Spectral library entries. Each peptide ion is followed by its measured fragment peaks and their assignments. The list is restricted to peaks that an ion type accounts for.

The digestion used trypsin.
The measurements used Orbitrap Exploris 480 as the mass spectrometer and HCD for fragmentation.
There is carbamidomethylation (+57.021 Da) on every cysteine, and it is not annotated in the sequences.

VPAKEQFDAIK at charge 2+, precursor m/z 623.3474
102.055	35	imm(E)
120.081	33	imm(F)
129.102	356	y1-H2O
130.086	131	y1-NH3
141.102	62	internal PA-CO
147.113	407	y1
169.097	76	internal PA
169.133	171	a2
197.128	213	b2
200.140	42	internal AK
260.196	83	y2
268.165	71	b3
297.192	101	internal PAK
331.233	154	y3
396.261	43	b4
426.235	47	internal PAKE
446.263	26	y4
489.765	120	y8 2+
493.752	41	b9 2+
525.288	85	y9 2+
564.806	25	y10-H2O 2+
573.810	999	y10 2+
593.330	47	y5
614.344	67	precursor-H2O 2+
653.360	22	b6
701.356	22	internal PAKEQF
703.372	31	y6-H2O
704.357	23	y6-NH3
721.389	90	y6
832.418	57	y7-H2O
850.428	304	y7
915.450	88	b8
978.522	216	y8
986.491	183	b9
1049.560	391	y9
1099.575	131	b10
1146.617	125	y10
Estimated probability: 0.99

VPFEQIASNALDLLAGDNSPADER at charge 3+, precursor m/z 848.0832
102.055	110	imm(E)
120.081	403	imm(F)
175.119	141	y1
300.154	162	internal ALD
304.162	337	y2
342.201	109	internal LDL
374.174	105	internal PFE
587.280	206	y5
674.302	172	y6
714.385	206	b6
785.422	195	b7
788.361	207	y7
903.383	202	y8
960.396	999	y9
986.480	141	b9
1031.436	865	y10
1057.542	242	b10
1144.528	209	y11
1285.641	628	b12
Estimated probability: 0.99

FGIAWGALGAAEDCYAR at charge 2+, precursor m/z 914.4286
159.092	999	imm(W)
175.119	342	y1
318.182	166	b3
1125.503	366	y10
1196.537	150	y11
1253.556	667	y12
1439.638	289	y13
Estimated probability: 0.99